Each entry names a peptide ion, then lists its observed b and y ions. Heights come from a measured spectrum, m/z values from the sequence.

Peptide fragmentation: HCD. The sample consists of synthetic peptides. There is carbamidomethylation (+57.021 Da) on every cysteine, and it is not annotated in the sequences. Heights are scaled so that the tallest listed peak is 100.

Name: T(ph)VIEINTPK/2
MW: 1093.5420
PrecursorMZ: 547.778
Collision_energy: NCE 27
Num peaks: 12
147.113 3 y1
244.166 9 y2
281.090 5 b2
345.213 5 y3
394.174 2 b3
407.737 34 y7²⁺
457.271 5 y8²⁺
459.256 9 y4
572.340 29 y5
701.383 75 y6
814.467 100 y7
913.535 32 y8

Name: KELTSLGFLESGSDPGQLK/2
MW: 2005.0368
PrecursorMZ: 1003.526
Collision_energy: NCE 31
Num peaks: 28
147.113 4 y1
258.145 4 b2
260.197 7 y2
371.229 8 b3
388.255 2 y3
445.277 2 y4
472.277 4 b4
542.330 100 y5
559.309 4 b5
657.357 2 y6
672.393 11 b6
729.414 3 b7
801.410 5 y8
876.483 9 b8
888.442 10 y9
939.478 7 y18²⁺
989.567 8 b9
1017.485 9 y10
1118.609 7 b10
1130.569 9 y11
1277.637 8 y12
1334.659 24 y13
1447.743 5 y14
1464.722 29 b14
1534.775 8 y15
1635.822 5 y16
1746.854 3 b17
1748.906 2 y17

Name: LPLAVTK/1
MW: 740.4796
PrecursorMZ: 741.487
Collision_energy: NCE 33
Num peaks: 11
147.113 15 y1
211.144 41 b2
248.160 29 y2
324.228 28 b3
347.229 29 y3
395.265 100 b4
418.266 43 y4
494.334 51 b5
531.350 6 y5
595.381 15 b6
628.403 43 y6

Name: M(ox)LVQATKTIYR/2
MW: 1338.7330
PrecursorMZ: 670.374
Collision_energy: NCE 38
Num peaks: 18
175.119 28 y1
261.127 62 b2
338.182 12 y2
360.195 55 b3
391.232 1 y6²⁺
426.751 1 y7²⁺
451.266 9 y3
488.254 1 b4
490.780 6 y8²⁺
540.314 14 y9²⁺
552.314 28 y4
596.856 3 y10²⁺
680.409 21 y5
781.457 45 y6
852.494 78 y7
980.552 100 y8
1079.621 60 y9
1192.705 6 y10

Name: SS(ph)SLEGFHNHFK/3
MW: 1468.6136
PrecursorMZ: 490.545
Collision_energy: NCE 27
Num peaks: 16
147.113 37 y1
255.038 7 b2
294.181 34 y2
341.675 25 y5²⁺
342.070 3 b3
415.209 7 y6²⁺
431.240 12 y3
443.720 73 y7²⁺
508.241 100 y8²⁺
545.283 38 y4
564.783 99 y9²⁺
608.299 42 y10²⁺
682.342 21 y5
829.410 4 y6
886.432 16 y7
1015.474 6 y8

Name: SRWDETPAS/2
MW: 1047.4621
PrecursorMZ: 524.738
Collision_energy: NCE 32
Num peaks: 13
106.050 11 y1
177.087 3 y2
244.140 5 b2
274.140 52 y3
375.187 2 y4
388.172 5 b6²⁺
430.220 1 b3
436.698 8 b7²⁺
472.217 2 b8²⁺
545.247 21 b4
674.289 42 b5
775.337 100 b6
943.427 11 b8

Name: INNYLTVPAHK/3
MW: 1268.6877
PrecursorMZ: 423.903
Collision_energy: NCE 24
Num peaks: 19
147.113 4 y1
226.634 30 y4²⁺
228.134 7 b2
276.169 3 y5²⁺
284.172 14 y2
342.177 8 b3
355.209 6 y3
383.235 2 y7²⁺
452.262 100 y4
464.766 3 y8²⁺
505.241 16 b4
521.788 6 y9²⁺
551.330 13 y5
578.809 22 y10²⁺
618.325 5 b5
652.378 27 y6
719.372 6 b6
765.462 13 y7
928.525 5 y8

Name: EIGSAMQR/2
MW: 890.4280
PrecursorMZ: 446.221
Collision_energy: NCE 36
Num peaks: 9
175.119 25 y1
243.134 3 b2
253.131 2 y4²⁺
303.178 16 y2
434.218 31 y3
505.255 38 y4
592.287 14 y5
649.309 100 y6
762.393 3 y7

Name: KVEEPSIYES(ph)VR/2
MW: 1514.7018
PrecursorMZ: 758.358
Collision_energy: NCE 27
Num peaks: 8
175.119 45 y1
228.171 39 b2
274.187 49 y2
357.213 32 b3
441.186 19 y3
486.256 82 b4
1030.460 100 y8
1288.546 39 y10

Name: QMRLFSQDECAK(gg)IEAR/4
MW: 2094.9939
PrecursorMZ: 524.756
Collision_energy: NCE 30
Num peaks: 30
175.119 13 y1
244.645 3 y4²⁺
246.156 48 y2
365.714 11 y5²⁺
375.199 65 y3
382.200 3 b6²⁺
401.233 7 y6²⁺
416.207 3 b3
474.221 3 y11³⁺
481.248 15 y7²⁺
488.283 100 y4
503.742 4 b8²⁺
529.292 8 b4
545.769 6 y8²⁺
568.264 5 b9²⁺
603.283 18 y9²⁺
612.972 3 y14³⁺
656.652 4 y15³⁺
667.312 3 y10²⁺
676.360 10 b5
683.798 18 b11²⁺
710.828 7 y11²⁺
730.421 32 y5
763.392 8 b6
801.458 21 y6
891.451 3 b7
961.488 11 y7
1006.477 3 b8
1090.531 2 y8
1205.558 3 y9

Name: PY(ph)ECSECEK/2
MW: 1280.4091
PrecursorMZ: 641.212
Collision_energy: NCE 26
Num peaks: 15
147.113 42 y1
276.155 25 y2
341.090 95 b2
436.186 43 y3
470.132 33 b3
565.229 8 y4
630.163 32 b4
652.261 31 y5
717.195 10 b5
812.291 37 y6
846.238 43 b6
941.334 100 y7
1006.268 10 b7
1135.311 39 b8
1184.364 68 y8